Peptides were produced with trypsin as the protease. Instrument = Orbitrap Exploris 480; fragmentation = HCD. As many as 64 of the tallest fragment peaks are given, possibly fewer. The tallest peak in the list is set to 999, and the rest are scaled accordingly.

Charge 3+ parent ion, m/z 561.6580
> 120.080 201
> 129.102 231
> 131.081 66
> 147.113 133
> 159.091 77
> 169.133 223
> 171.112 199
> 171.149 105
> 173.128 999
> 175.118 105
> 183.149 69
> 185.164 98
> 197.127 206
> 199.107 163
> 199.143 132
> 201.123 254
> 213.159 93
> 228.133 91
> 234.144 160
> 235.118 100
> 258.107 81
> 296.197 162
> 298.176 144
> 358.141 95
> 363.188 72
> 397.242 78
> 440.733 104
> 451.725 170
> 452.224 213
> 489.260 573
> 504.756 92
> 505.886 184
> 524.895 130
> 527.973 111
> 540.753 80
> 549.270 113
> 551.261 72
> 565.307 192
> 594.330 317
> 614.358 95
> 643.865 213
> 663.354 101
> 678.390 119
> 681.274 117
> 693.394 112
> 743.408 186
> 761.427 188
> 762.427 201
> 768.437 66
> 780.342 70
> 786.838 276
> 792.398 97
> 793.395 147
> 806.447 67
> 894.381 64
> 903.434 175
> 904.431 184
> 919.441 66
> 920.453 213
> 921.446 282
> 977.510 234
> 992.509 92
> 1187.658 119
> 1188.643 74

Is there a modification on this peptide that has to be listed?
No modification to report.

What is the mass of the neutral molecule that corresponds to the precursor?
(m/z − 1.00728) × 3 = 1681.952 Da.

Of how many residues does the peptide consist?
16 amino acid residues.

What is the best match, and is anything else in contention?
TPVVVPLPHETPAAVR, probability 99%

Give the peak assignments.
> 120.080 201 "?"
> 129.102 231 "?"
> 131.081 66 "?"
> 147.113 133 "?"
> 159.091 77 "?"
> 169.133 223 "?"
> 171.112 199 "a2"
> 171.149 105 "?"
> 173.128 999 "?"
> 175.118 105 "y1"
> 183.149 69 "?"
> 185.164 98 "?"
> 197.127 206 "?"
> 199.107 163 "b2"
> 199.143 132 "?"
> 201.123 254 "?"
> 213.159 93 "?"
> 228.133 91 "?"
> 234.144 160 "?"
> 235.118 100 "?"
> 258.107 81 "?"
> 296.197 162 "int(PVV)"
> 298.176 144 "b3"
> 358.141 95 "?"
> 363.188 72 "?"
> 397.242 78 "b4"
> 440.733 104 "y8++"
> 451.725 170 "?"
> 452.224 213 "?"
> 489.260 573 "y9++"
> 504.756 92 "?"
> 505.886 184 "?"
> 524.895 130 "?"
> 527.973 111 "y15+++"
> 540.753 80 "?"
> 549.270 113 "?"
> 551.261 72 "?"
> 565.307 192 "?"
> 594.330 317 "y11++"
> 614.358 95 "y6"
> 643.865 213 "y12++"
> 663.354 101 "?"
> 678.390 119 "?"
> 681.274 117 "?"
> 693.394 112 "y13++"
> 743.408 186 "y7"
> 761.427 188 "?"
> 762.427 201 "?"
> 768.437 66 "?"
> 780.342 70 "?"
> 786.838 276 "?"
> 792.398 97 "?"
> 793.395 147 "?"
> 806.447 67 "?"
> 894.381 64 "?"
> 903.434 175 "?"
> 904.431 184 "?"
> 919.441 66 "?"
> 920.453 213 "?"
> 921.446 282 "?"
> 977.510 234 "y9"
> 992.509 92 "?"
> 1187.658 119 "y11"
> 1188.643 74 "?"